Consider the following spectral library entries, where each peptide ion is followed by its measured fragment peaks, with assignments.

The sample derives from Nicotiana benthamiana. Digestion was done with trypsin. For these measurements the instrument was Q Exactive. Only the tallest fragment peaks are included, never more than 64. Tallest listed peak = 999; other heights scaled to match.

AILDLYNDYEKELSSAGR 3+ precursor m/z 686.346
Mz 101.071 Int 27
Mz 102.055 Int 46 = imm. E
Mz 110.072 Int 53
Mz 120.081 Int 217
Mz 129.102 Int 143
Mz 130.086 Int 27
Mz 136.076 Int 259 = imm. Y
Mz 143.118 Int 29
Mz 147.113 Int 48
Mz 157.133 Int 999 = a(2)
Mz 158.092 Int 26 = y(1)-NH3
Mz 173.092 Int 41
Mz 175.119 Int 116 = y(1)
Mz 183.113 Int 44 = internal-LS-H2O
Mz 185.128 Int 460 = b(2)
Mz 185.163 Int 26
Mz 197.128 Int 32
Mz 199.181 Int 62 = internal-IL-CO
Mz 201.123 Int 144 = internal-LS
Mz 215.139 Int 35
Mz 217.133 Int 45
Mz 225.197 Int 27
Mz 227.175 Int 33 = internal-IL
Mz 229.118 Int 151 = internal-LD
Mz 230.077 Int 28 = internal-ND
Mz 232.140 Int 48 = y(2)
Mz 240.134 Int 28
Mz 249.160 Int 46 = internal-LY-CO
Mz 253.190 Int 32
Mz 263.102 Int 26
Mz 277.154 Int 29 = internal-LY
Mz 278.113 Int 33 = internal-YN
Mz 298.212 Int 31 = b(3)
Mz 303.177 Int 42 = y(3)
Mz 342.202 Int 117 = internal-ILD
Mz 376.191 Int 26
Mz 390.209 Int 83 = y(4)
Mz 392.181 Int 27 = internal-DLY
Mz 393.140 Int 80 = internal-YND
Mz 413.240 Int 65 = b(4)
Mz 477.240 Int 212 = y(5)
Mz 515.224 Int 65
Mz 570.284 Int 31 = y(10)^2
Mz 590.326 Int 168 = y(6)
Mz 627.802 Int 43 = y(11)^2
Mz 655.328 Int 25
Mz 668.334 Int 29
Mz 719.368 Int 180 = y(7)
Mz 755.390 Int 34
Mz 766.354 Int 232 = y(13)^2
Mz 822.896 Int 196 = y(14)^2
Mz 829.453 Int 27 = y(8)-H2O
Mz 847.463 Int 135 = y(8)
Mz 871.899 Int 31 = y(15)-NH3^2
Mz 880.410 Int 247 = y(15)^2
Mz 882.466 Int 54
Mz 928.447 Int 30 = y(16)-NH3^2
Mz 936.952 Int 239 = y(16)^2
Mz 961.478 Int 55
Mz 976.504 Int 109 = y(9)
Mz 1139.568 Int 99 = y(10)
Mz 1254.595 Int 75 = y(11)
Mz 1368.640 Int 104 = y(12)
Mz 1531.683 Int 25
Certainty: very strong, 99%

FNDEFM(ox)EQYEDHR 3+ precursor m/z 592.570
Mz 101.071 Int 40 = imm. Q
Mz 102.055 Int 57 = imm. E
Mz 103.054 Int 50
Mz 110.071 Int 66 = imm. H
Mz 112.076 Int 36
Mz 120.081 Int 999 = imm. F
Mz 129.066 Int 23
Mz 129.102 Int 150
Mz 130.086 Int 36
Mz 136.076 Int 164 = imm. Y
Mz 140.070 Int 34
Mz 143.118 Int 26
Mz 147.113 Int 59
Mz 157.097 Int 17
Mz 160.042 Int 20
Mz 165.102 Int 17
Mz 175.086 Int 26
Mz 175.119 Int 138 = y(1)
Mz 201.123 Int 47
Mz 210.025 Int 42
Mz 214.086 Int 60
Mz 215.139 Int 26
Mz 217.098 Int 109
Mz 226.118 Int 17
Mz 230.077 Int 40 = internal-ND
Mz 231.113 Int 23
Mz 234.123 Int 45 = a(2)
Mz 245.075 Int 33 = internal-DE
Mz 245.093 Int 38 = b(2)-NH3
Mz 262.118 Int 62 = b(2)
Mz 277.085 Int 27 = internal-M(ox)E
Mz 294.165 Int 17 = y(2)-H2O
Mz 295.111 Int 22 = internal-FM(ox)
Mz 312.177 Int 359 = y(2)
Mz 359.119 Int 36 = internal-NDE
Mz 377.144 Int 19 = b(3)
Mz 392.144 Int 29 = internal-DEF
Mz 406.141 Int 21
Mz 415.677 Int 20 = y(6)-NH3^2
Mz 427.205 Int 51 = y(3)
Mz 428.257 Int 18
Mz 461.167 Int 23
Mz 479.704 Int 24 = y(7)-H2O^2
Mz 506.188 Int 20 = b(4)
Mz 530.228 Int 17 = y(8)-CH4SO^2
Mz 556.246 Int 74 = y(4)
Mz 562.225 Int 23 = y(8)^2
Mz 568.346 Int 19
Mz 603.761 Int 20 = y(9)-CH4SO^2
Mz 635.762 Int 29 = y(9)^2
Mz 636.272 Int 22
Mz 654.349 Int 28
Mz 691.275 Int 19 = y(10)-H2O^2
Mz 719.310 Int 131 = y(5)
Mz 726.290 Int 17
Mz 753.441 Int 26
Mz 808.956 Int 17
Mz 817.468 Int 19
Mz 826.480 Int 17
Mz 830.335 Int 30 = y(6)-NH3
Mz 847.365 Int 61 = y(6)
Mz 958.391 Int 21
Mz 976.411 Int 84 = y(7)
Mz 1059.448 Int 32 = y(8)-CH4SO
Certainty: very strong, 99%